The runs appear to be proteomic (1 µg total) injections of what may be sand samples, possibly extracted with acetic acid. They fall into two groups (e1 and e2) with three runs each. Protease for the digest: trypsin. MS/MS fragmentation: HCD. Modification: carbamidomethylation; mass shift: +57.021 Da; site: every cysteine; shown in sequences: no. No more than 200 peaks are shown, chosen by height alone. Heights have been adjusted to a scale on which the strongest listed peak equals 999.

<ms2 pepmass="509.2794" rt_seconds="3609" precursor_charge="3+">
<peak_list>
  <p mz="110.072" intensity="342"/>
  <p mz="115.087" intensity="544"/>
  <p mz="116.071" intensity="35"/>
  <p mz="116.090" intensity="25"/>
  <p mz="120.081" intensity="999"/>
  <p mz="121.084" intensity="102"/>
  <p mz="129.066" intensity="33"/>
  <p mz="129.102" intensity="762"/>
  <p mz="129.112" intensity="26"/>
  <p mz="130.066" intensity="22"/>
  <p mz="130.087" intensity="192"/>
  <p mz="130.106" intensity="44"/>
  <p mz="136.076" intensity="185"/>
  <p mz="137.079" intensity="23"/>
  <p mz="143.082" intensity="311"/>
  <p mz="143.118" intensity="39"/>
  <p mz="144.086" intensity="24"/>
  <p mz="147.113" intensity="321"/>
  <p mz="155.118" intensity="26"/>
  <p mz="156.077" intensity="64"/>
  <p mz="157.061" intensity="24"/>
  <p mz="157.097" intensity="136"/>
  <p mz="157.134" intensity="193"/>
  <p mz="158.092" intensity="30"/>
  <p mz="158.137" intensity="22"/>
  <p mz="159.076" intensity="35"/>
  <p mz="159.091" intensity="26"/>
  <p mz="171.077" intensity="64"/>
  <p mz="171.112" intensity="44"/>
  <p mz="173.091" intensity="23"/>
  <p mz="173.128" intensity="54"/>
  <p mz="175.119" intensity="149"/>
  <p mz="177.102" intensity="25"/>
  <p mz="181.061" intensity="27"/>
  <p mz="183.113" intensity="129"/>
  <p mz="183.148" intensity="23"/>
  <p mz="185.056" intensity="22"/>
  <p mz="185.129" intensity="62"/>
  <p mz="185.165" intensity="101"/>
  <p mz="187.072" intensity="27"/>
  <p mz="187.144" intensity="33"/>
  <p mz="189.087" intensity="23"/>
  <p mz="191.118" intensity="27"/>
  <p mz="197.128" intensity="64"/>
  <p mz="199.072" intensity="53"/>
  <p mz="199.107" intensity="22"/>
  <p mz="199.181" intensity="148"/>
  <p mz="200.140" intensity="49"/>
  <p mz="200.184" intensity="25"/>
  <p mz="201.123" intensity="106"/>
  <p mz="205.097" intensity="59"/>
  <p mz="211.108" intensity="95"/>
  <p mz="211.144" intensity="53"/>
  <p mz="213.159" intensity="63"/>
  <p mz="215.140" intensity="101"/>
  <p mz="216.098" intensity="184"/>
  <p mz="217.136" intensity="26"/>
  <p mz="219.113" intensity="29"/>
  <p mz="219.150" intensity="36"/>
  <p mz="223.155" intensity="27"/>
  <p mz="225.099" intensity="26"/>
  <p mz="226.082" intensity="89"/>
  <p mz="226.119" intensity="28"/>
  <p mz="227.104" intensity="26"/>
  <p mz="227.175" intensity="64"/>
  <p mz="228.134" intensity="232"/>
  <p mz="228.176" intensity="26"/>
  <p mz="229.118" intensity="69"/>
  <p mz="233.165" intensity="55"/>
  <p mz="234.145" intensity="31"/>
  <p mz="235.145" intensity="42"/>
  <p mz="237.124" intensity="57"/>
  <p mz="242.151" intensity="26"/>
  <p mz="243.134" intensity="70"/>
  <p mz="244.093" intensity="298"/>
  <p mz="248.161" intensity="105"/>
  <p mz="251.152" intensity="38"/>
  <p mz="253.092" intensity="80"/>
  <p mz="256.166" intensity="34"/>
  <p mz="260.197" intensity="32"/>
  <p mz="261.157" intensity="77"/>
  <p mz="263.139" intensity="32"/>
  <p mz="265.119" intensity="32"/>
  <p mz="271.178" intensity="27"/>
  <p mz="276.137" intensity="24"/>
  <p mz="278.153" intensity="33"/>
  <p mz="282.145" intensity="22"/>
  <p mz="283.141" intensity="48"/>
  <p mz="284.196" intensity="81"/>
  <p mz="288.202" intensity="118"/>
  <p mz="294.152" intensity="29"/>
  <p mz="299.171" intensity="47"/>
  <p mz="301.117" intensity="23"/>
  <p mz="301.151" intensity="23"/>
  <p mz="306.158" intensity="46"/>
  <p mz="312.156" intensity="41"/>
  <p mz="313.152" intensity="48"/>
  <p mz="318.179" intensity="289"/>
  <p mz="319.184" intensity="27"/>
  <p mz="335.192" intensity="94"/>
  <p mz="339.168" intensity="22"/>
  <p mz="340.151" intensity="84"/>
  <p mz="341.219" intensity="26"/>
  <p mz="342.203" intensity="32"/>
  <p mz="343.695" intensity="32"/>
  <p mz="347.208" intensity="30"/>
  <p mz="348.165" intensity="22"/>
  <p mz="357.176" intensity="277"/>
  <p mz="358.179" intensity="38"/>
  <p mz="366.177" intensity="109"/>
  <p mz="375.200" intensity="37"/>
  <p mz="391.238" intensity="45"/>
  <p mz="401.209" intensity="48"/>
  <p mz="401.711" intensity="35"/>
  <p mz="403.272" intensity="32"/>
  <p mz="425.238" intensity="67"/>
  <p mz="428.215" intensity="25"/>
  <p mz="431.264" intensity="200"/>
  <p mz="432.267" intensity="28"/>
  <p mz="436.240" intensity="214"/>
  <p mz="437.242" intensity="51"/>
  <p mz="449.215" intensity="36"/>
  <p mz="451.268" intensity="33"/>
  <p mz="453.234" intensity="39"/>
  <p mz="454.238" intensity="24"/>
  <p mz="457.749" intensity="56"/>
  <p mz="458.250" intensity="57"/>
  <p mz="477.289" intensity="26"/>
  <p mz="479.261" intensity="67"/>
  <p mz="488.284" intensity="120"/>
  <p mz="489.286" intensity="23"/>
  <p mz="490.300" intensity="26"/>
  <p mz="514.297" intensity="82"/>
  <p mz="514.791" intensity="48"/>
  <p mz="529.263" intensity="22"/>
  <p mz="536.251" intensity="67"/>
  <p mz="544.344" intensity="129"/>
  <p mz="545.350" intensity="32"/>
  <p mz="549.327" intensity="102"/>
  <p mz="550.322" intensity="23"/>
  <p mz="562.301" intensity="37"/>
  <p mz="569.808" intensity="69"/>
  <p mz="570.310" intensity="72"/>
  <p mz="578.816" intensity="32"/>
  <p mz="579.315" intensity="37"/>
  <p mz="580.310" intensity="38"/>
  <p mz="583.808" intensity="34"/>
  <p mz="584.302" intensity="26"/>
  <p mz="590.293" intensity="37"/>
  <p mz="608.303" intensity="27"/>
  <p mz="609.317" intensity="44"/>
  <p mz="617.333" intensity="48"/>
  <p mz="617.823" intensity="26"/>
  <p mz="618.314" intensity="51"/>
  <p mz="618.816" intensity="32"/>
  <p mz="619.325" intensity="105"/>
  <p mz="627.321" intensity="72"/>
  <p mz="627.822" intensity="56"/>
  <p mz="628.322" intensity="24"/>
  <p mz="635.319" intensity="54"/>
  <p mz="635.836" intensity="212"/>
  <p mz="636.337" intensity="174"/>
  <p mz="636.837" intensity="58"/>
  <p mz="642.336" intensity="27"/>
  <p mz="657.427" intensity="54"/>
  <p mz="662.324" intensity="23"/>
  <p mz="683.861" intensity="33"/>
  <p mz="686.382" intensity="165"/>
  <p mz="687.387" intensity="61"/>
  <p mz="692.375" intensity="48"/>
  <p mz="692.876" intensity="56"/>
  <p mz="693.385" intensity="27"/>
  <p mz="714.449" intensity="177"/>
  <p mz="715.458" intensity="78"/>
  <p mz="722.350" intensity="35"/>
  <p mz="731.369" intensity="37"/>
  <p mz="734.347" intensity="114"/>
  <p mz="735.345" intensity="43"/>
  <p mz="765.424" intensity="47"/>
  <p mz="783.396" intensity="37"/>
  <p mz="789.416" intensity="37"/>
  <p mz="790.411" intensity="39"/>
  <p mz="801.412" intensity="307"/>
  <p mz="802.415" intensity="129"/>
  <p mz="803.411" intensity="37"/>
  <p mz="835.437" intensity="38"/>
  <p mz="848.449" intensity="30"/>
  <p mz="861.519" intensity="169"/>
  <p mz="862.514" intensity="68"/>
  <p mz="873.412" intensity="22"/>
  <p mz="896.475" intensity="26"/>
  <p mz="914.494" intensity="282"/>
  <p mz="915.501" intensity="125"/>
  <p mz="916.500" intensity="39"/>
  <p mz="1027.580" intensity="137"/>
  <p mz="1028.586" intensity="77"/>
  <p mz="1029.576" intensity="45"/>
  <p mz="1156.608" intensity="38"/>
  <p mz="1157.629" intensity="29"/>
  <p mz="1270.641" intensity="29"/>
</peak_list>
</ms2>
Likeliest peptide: AALNELIDHITSTK (99%)
Calculated mass: 1524.8148 Da | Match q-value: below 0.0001
Peaks accounted for:
- 110.07: immonium H
- 115.09: a2
- 116.07: y2-NH3++
- 116.09: a2 isotope
- 129.10: y1-H2O
- 130.09: y1-NH3
- 143.08: b2
- 144.09: b2 isotope
- 147.11: y1
- 248.16: y2
- 256.17: b3
- 299.17: internal-ALN
- 335.19: y3
- 339.17: internal-LNE-H2O
- 342.20: internal-LID
- 343.70: y6++
- 357.18: internal-LNE
- 358.18: internal-LNE isotope
- 366.18: internal-IDH
- 401.21: y7++
- 401.71: y7++ isotope
- 428.22: internal-ALNE
- 436.24: y4
- 437.24: y4 isotope
- 457.75: y8++
- 458.25: y8++ isotope
- 479.26: internal-LIDH
- 514.30: y9++
- 549.33: y5
- 569.81: y10-H2O++
- 570.31: y10-H2O++ isotope
- 578.82: y10++
- 579.32: y10++ isotope
- 627.32: y11-NH3++
- 627.82: y11-NH3++ isotope
- 628.32: y11-NH3++ 2nd isotope
- 635.84: y11++
- 636.34: y11++ isotope
- 636.84: y11++ 2nd isotope
- 683.86: y12-NH3++
- 686.38: y6
- 687.39: y6 isotope
- 692.38: y12++
- 692.88: y12++ isotope
- 783.40: y7-H2O
- 801.41: y7
- 802.42: y7 isotope
- 896.48: y8-H2O
- 914.49: y8
- 915.50: y8 isotope
- 916.50: y8 2nd isotope
- 1027.58: y9
- 1028.59: y9 isotope
- 1156.61: y10